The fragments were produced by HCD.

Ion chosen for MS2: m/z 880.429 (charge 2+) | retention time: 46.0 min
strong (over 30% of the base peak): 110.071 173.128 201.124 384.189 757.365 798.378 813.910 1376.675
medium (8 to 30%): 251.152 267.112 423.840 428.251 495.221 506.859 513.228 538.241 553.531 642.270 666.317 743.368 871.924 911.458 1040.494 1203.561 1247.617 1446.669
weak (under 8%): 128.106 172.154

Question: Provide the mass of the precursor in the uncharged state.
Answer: 1758.843 Da, where the mass equals 2 times (m/z − 1.00728).

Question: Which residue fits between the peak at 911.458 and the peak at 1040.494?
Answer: Observed difference: 129.036. Matching residue: glutamate (E). Residue mass: 129.043.

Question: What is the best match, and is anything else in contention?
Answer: SIIDQYELREEHLD
Est. probability: 0.99

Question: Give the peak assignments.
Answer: 110.071 [Imm-H] | 173.128 [a2] | 201.124 [b2] | 251.152 [int. HL] | 384.189 [y3] | 495.221 [y4-H2O] | 513.228 [y4] | 642.270 [y5] | 666.317 [y10++] | 757.365 [b12++] | 798.378 [y6] | 813.910 [b13++] | 871.924 [precursor-NH3++] | 911.458 [y7] | 1040.494 [y8] | 1203.561 [y9] | 1247.617 [b10] | 1376.675 [b11] | 1446.669 [y11]